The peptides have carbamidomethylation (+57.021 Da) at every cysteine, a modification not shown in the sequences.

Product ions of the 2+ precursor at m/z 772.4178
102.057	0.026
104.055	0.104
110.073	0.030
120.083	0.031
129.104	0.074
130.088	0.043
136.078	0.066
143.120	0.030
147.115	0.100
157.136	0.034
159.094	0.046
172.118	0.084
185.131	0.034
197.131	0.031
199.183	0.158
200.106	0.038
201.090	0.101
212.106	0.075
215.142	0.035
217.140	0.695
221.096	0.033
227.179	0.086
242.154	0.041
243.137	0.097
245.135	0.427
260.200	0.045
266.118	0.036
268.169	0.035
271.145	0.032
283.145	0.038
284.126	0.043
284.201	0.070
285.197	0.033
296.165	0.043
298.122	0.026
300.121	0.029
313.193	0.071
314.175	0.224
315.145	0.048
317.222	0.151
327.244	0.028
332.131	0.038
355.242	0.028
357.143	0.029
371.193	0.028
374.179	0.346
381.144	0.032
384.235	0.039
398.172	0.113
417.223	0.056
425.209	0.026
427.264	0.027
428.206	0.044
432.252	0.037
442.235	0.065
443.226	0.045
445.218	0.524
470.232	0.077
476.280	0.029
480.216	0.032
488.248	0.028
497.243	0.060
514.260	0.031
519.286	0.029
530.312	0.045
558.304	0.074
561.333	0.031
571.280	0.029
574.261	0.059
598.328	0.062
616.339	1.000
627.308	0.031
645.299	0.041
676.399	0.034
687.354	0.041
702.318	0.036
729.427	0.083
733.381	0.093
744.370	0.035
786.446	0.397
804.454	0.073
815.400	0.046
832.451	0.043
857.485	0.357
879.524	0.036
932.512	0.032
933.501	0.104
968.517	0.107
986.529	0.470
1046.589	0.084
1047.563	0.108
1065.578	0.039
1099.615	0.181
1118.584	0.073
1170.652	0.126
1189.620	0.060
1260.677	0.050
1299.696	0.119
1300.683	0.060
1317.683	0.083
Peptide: MIEAIEAGIPSDGLK, probability 0.99
Formula: C67H114N16O23S; Matched intensity: 69%; Neutral mass: 1542.821 Da; Order not fixed by the main ion series: M1-I2
Assignments:
616.339	y_6
217.140	a_2
445.218	b_4
986.529	y_10
245.135	b_2
786.446	y_8
857.485	y_9
374.179	b_3
314.175	internal IEA
1099.615	y_11
317.222	y_3
1170.652	y_12
1299.696	y_13
968.517	y_10-H2O
104.055	M immonium
201.090	internal EA
147.115	y_1
243.137	internal IE
729.427	y_7
470.232	internal PSDGL
558.304	b_5
129.104	y_1-H2O
598.328	y_6-H2O
417.223	a_4
815.400	b_8
260.200	y_2
530.312	a_5
130.088	y_1-NH3
296.165	internal IEA-H2O
242.154	internal AGI
687.354	b_6
432.252	y_4
215.142	internal IE-CO
268.169	internal GIP
157.136	internal AI-CO
185.131	internal AI
519.286	y_5
357.143	internal PSDG
300.121	internal PSD
427.264	internal IEAI
102.057	E immonium

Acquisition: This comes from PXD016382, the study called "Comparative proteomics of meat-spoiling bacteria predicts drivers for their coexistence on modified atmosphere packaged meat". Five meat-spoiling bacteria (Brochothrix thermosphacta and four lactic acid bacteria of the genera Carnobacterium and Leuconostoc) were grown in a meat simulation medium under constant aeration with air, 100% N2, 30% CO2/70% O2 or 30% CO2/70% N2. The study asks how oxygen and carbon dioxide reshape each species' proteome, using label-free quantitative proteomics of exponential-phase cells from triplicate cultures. Recorded for this sample: material: bacterial cells; medium: meat simulation medium; time: exponential growth phase. The protease here was trypsin. Fragmentation was carried out by HCD, with Q Exactive HF-X as the instrument.